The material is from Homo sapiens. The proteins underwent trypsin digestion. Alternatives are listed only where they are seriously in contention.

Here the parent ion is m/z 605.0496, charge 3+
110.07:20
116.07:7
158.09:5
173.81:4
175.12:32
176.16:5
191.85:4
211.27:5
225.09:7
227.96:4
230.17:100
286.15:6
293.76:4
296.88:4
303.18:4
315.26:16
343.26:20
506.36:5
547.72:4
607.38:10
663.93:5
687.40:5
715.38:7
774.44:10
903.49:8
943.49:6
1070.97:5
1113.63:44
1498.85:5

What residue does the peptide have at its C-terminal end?
Arginine (R).

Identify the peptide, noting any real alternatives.
[TMT6plex]-LK[TMT6plex]PIESSILAQR (confident, 99%)

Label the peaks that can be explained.
158.09 (y1-NH3) | 175.12 (y1) | 230.17 (cleaved tag) | 286.15 (y2-NH3) | 303.18 (y2) | 315.26 (a1) | 343.26 (b1) | 607.38 (b7^2+) | 663.93 (b8^2+) | 774.44 (y7) | 903.49 (y8) | 1113.63 (y10)

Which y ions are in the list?
y1, y2, y7, y8 and y10.

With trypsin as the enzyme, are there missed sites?
None present.

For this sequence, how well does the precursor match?
Theoretical m/z = 605.0486, thus error = +1.7 ppm.

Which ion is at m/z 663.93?
m/z 663.93 is identified as b8^2+, representing the first 8 residues (LKPIESSI), charge 2+.